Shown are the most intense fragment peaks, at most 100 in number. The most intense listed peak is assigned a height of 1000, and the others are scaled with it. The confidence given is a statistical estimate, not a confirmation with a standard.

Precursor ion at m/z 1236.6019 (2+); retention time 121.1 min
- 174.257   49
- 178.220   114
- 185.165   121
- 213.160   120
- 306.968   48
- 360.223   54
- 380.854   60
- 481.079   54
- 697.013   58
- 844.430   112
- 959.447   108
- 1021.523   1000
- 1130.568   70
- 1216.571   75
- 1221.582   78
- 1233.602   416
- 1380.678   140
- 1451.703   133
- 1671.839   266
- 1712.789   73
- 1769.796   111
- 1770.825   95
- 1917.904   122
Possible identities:
  IVITEFGTC(cam)AFPDPC(cam)KNIFSR - good, 90%
Formula: C111H170N28O32S2; Calculated monoisotopic mass: 2471.1977 Da; Matched intensity: 65%; Bonds covered: 6 of 20; From protein: Retinoid isomerohydrolase (RPE65, Q16518); Location: 98-118; Precursor neutral mass: 2471.189 Da
Peak assignments: [(185.17, "a2"), (213.16, "b2"), (1021.52, "y8"), (1216.57, "y10-17"), (1221.58, "b11-18"), (1233.60, "y10"), (1380.68, "y11"), (1451.70, "b13"), (1712.79, "y14"), (1769.80, "y15")]

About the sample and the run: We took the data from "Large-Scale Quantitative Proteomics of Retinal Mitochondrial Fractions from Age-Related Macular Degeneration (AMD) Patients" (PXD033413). Sample: Homo sapiens. Recorded for this sample: material: retinal pigment epithelium, organelle-enriched fraction; clinical group: early AMD (Minnesota Grading System stage 2). Enzyme: trypsin. For these measurements the instrument was Orbitrap Fusion Lumos.